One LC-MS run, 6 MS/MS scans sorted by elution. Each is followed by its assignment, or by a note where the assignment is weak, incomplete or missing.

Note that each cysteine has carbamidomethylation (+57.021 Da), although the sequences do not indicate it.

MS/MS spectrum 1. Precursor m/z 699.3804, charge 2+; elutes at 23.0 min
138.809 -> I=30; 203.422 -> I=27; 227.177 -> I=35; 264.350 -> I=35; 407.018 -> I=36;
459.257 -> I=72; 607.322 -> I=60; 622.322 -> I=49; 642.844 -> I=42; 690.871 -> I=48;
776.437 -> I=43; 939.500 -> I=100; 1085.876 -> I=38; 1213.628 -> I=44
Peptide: LAANGLHVYPTNK - probable, 90%
Modified residues: none
Calculated monoisotopic mass: 1396.7463 Da
Share of listed intensity explained: 69%
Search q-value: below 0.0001
Taxon: Ferrimicrobium acidiphilum
Residues whose order the peaks leave open: A3-V8, P10-K13
Ions assigned: y4 at 459.257, y5 at 622.322, y11 at 1213.628, y11^2 at 607.322, y12^2 at 642.844, b8 at 776.437, b9 at 939.500, precursor-NH3^2 at 690.871

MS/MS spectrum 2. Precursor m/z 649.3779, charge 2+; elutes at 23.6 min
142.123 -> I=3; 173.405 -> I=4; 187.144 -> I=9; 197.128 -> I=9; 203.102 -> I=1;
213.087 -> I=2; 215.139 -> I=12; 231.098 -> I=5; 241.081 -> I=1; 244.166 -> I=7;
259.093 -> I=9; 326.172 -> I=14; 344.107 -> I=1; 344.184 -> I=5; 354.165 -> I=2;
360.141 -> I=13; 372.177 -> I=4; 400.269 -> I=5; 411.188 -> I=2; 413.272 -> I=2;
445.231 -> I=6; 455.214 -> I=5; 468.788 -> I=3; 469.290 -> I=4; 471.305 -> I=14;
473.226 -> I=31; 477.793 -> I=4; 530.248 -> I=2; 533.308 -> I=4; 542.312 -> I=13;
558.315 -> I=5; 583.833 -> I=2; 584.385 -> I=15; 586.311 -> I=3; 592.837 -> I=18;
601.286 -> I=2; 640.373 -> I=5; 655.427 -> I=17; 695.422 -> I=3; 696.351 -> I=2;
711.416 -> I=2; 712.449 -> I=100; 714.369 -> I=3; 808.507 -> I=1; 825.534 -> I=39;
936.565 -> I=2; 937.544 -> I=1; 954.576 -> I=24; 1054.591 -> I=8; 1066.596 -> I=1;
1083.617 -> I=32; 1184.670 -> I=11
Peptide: ITEEIGAIARPK - secure, 99%
Modified residues: none
Calculated monoisotopic mass: 1296.7402 Da
Share of listed intensity explained: 96%
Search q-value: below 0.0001
Taxon: Ferrimicrobium acidiphilum
Residues whose order the peaks leave open: P11-K12
Ions assigned: y2 at 244.166, y3 at 400.269, y4 at 471.305, y5 at 584.385, y6 at 655.427, y7 at 712.449, y8 at 825.534, y8^2 at 413.272, y9 at 954.576, y9^2 at 477.793, y10 at 1083.617, y10^2 at 542.312, y11 at 1184.670, y11^2 at 592.837, b2 at 215.139, b3 at 344.184, b4 at 473.226, b5 at 586.311, b7 at 714.369, b10 at 1054.591, y7-NH3 at 695.422, y8-NH3 at 808.507, y9-H2O at 936.565, y9-NH3 at 937.544, y9-H2O^2 at 468.788, y10-NH3 at 1066.596, y10-H2O^2 at 533.308, y11-H2O^2 at 583.833, b2-H2O at 197.128, b3-H2O at 326.172, b4-H2O at 455.214, a2 at 187.144, a4 at 445.231, a5 at 558.315, precursor-H2O^2 at 640.373, int. TE-CO at 203.102, int. TE-H2O at 213.087, int. TE at 231.098, int. EE-H2O at 241.081, int. EE at 259.093, int. EEI-H2O at 354.165, int. TEE at 360.141, int. EEI at 372.177

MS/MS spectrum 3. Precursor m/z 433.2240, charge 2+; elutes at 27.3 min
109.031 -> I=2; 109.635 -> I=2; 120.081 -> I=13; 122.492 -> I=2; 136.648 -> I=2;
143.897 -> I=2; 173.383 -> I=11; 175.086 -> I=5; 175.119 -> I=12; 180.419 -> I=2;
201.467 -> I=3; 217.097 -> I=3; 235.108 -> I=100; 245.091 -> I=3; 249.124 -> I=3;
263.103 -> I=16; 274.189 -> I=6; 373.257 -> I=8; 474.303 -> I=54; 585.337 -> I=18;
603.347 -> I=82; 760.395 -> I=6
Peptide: DFETVVR - secure, 99%
Modified residues: none
Calculated monoisotopic mass: 864.4341 Da
Share of listed intensity explained: 88%
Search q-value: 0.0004
Taxon: Ferrimicrobium acidiphilum
Residues whose order the peaks leave open: D1-F2
Ions assigned: y1 at 175.119, y2 at 274.189, y3 at 373.257, y4 at 474.303, y5 at 603.347, b2 at 263.103, y5-H2O at 585.337, b2-H2O at 245.091, a2 at 235.108, Imm-F at 120.081

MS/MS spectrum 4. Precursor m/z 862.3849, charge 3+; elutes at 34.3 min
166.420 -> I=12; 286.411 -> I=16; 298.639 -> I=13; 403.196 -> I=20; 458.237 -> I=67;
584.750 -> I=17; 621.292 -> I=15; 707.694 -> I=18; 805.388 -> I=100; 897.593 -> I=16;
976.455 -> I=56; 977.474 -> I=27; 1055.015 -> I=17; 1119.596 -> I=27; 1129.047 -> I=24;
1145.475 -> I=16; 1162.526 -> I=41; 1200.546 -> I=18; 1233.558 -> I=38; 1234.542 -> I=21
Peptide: YNQMGVAAADM(ox)ALADAGNPSYPADR - uncertain, 45%; YNQM(ox)GVAAADMALADAGNPSYPADR - uncertain, 45%
The peaks do not settle the modification site.
Taxon: Ferrimicrobium acidiphilum
Ions assigned, assuming the first: y4 at 458.237, y7 at 805.388, y7^2 at 403.196, y9 at 976.455, y11 at 1162.526, y12 at 1233.558, y11-NH3 at 1145.475

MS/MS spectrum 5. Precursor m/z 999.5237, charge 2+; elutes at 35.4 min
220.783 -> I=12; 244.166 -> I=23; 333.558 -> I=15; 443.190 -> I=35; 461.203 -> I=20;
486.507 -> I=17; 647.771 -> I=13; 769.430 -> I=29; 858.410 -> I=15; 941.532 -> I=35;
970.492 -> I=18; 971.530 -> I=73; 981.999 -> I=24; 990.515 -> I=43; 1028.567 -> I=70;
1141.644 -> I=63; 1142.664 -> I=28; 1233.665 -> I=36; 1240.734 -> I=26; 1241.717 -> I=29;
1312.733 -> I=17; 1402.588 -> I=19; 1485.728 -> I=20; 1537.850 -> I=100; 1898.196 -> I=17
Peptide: QSGSTPEAVISPDLTSLAPK - probable, 90%
Modified residues: none
Calculated monoisotopic mass: 1997.0317 Da
Share of listed intensity explained: 58%
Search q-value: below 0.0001
Taxon: Ferrimicrobium acidiphilum
Residues whose order the peaks leave open: Q1-T5, P6-A8, P12-A18, P19-K20
Ions assigned: y2 at 244.166, y9 at 941.532, y10 at 1028.567, y11 at 1141.644, y12 at 1240.734, y15 at 1537.850, y15^2 at 769.430, b5 at 461.203, b10 at 970.492, b5-H2O at 443.190, precursor-H2O^2 at 990.515

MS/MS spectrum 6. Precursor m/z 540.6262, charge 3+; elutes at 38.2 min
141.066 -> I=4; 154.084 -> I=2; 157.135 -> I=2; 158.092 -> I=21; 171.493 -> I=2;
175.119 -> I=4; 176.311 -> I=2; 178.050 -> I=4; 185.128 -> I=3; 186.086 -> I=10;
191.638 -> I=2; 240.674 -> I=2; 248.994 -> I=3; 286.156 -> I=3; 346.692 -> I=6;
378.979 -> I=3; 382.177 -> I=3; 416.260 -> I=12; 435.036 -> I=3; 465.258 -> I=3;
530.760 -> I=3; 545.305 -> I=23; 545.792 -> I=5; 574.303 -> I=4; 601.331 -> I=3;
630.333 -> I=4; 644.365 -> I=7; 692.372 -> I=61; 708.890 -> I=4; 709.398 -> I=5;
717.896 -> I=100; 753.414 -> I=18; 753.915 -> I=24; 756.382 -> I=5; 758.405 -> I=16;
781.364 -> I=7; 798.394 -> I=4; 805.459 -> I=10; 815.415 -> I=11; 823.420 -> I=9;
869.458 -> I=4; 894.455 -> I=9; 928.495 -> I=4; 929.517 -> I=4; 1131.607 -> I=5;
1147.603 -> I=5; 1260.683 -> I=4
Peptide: NAFRPQTLFELQR - secure, 99%
Modified residues: none
Calculated monoisotopic mass: 1618.8580 Da
Share of listed intensity explained: 72%
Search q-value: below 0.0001
Taxon: Ferrimicrobium acidiphilum
Residues whose order the peaks leave open: P5-T7, L11-Q12
Ions assigned: y1 at 175.119, y3 at 416.260, y4 at 545.305, y5 at 692.372, y5^2 at 346.692, y6 at 805.459, y9 at 1131.607, y10^2 at 644.365, y11^2 at 717.896, y12^2 at 753.414, b2 at 186.086, b7 at 815.415, b8 at 928.495, y2-NH3 at 286.156, y11-H2O^2 at 708.890, b7-NH3 at 798.394, a2 at 158.092, y12^2 13C at 753.915

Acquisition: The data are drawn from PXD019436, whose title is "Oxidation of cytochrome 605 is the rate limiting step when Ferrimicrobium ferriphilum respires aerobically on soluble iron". The specimen is from Ferrimicrobium acidiphilum DSM 19497. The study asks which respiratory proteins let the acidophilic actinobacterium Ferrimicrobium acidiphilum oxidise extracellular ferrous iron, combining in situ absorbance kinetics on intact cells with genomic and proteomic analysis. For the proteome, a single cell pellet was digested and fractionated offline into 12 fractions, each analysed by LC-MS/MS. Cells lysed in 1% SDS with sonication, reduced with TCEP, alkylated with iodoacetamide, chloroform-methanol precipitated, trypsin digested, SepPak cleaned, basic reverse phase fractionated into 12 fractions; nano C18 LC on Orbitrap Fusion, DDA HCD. The sample: strain: DSM 19497; material: cells. Cleavage enzyme: trypsin. Peptides were fragmented with HCD and the spectra were recorded on Orbitrap Fusion.